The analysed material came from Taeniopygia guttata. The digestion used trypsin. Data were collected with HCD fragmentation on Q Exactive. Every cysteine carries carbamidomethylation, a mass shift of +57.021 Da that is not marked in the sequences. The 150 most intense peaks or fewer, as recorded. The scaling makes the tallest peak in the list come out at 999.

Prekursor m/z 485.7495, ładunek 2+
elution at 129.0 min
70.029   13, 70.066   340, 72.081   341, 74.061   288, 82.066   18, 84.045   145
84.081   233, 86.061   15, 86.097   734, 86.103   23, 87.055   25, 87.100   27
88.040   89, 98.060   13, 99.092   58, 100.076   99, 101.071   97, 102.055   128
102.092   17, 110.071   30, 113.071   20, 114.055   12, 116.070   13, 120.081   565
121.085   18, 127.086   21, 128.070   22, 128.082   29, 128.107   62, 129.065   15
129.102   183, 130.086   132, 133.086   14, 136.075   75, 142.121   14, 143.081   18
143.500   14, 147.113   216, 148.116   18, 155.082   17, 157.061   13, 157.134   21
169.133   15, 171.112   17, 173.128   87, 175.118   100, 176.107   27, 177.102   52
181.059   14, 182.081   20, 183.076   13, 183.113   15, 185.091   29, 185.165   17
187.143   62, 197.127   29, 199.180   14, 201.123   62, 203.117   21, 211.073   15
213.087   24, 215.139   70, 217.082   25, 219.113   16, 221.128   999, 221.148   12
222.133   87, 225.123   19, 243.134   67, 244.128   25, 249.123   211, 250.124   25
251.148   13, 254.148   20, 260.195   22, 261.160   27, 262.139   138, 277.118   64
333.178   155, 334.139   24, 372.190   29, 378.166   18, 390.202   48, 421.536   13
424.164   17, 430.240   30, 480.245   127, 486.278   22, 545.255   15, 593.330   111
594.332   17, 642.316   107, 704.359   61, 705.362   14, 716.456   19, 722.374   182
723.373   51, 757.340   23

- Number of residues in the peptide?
  The peptide has 8 residues.

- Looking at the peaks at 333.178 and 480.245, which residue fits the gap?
  A gap of 147.067 fits phenylalanine (F), residue mass 147.068.

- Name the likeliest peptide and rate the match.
  1) TFELFADK (0.99)

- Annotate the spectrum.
  221.128 -> a2, 86.097 -> immonium L/I, 120.081 -> immonium F, 74.061 -> a1, 84.081 -> immonium K-NH3, 147.113 -> y1, 249.123 -> b2, 129.102 -> y1-H2O, 722.374 -> y6, 333.178 -> y3, 84.045 -> immonium E-H2O, 262.139 -> y2, 130.086 -> y1-NH3, 102.055 -> immonium E, 480.245 -> y4, 593.330 -> y5, 88.040 -> immonium D, 222.133 -> a2 iso1, 215.139 -> internal-EL-CO, 243.134 -> internal-EL, 277.118 -> internal-FE, 704.359 -> y6-H2O, 723.373 -> y6 iso1, 390.202 -> internal-FEL, 372.190 -> internal-FEL-H2O, 261.160 -> internal-LF, 87.100 -> immonium L/I iso1, 250.124 -> b2 iso1, 244.128 -> y2-H2O, 334.139 -> internal-FAD, 225.123 -> internal-EL-H2O, 378.166 -> b3, 148.116 -> y1 iso1, 121.085 -> immonium F iso1, 594.332 -> y5 iso1, 219.113 -> internal-FA, 705.362 -> y6-H2O iso1